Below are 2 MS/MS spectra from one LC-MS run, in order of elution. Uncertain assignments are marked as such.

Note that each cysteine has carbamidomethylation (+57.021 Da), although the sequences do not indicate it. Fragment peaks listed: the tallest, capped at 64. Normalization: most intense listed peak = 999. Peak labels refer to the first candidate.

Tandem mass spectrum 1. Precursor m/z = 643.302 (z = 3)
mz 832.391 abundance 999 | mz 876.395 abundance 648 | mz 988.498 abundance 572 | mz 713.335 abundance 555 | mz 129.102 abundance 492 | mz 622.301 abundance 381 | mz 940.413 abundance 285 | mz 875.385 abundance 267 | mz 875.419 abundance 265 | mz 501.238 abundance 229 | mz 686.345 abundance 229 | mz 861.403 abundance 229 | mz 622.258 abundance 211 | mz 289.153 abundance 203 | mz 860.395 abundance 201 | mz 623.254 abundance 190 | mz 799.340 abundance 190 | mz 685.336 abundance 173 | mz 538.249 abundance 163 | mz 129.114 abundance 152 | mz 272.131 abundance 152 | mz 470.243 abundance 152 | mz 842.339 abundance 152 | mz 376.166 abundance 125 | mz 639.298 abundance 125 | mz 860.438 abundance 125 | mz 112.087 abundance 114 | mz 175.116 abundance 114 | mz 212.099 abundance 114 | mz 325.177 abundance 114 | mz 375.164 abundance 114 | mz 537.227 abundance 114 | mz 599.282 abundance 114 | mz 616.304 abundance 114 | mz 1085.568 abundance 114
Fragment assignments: no ion series assigned
Best match: unassigned

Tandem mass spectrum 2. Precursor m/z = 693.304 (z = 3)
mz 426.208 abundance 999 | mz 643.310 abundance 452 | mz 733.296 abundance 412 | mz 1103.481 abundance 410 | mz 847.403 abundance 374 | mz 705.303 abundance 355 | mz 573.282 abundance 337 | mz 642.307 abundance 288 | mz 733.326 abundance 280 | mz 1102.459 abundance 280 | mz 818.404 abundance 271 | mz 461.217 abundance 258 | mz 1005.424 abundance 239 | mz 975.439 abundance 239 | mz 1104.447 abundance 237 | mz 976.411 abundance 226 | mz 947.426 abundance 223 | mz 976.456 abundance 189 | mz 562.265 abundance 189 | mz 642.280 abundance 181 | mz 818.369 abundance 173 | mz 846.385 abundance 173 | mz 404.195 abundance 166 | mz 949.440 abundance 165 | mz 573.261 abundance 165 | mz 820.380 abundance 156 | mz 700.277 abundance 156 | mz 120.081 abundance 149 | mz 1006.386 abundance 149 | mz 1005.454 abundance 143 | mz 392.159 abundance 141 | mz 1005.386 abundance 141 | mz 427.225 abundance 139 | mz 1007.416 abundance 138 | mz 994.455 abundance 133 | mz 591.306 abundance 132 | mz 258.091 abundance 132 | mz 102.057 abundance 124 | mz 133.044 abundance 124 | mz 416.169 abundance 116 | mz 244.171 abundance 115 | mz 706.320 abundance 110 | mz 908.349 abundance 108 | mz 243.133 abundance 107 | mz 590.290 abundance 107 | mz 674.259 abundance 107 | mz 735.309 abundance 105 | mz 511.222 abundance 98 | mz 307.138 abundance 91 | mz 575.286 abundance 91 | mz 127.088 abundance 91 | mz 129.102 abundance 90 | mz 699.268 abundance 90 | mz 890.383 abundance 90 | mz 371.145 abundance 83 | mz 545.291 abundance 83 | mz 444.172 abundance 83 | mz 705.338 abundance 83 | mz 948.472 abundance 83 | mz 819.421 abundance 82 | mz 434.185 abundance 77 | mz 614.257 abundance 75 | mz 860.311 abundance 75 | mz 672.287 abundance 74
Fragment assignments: no ion series assigned
Best match: unassigned

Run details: Species: Mus musculus. Experimental condition: material: testis; genotype: PRSS37-EGFP knock-in heterozygous; extract: anti-GFP immunoprecipitation. Digestion enzyme: trypsin. Spectra were acquired on TripleTOF 5600.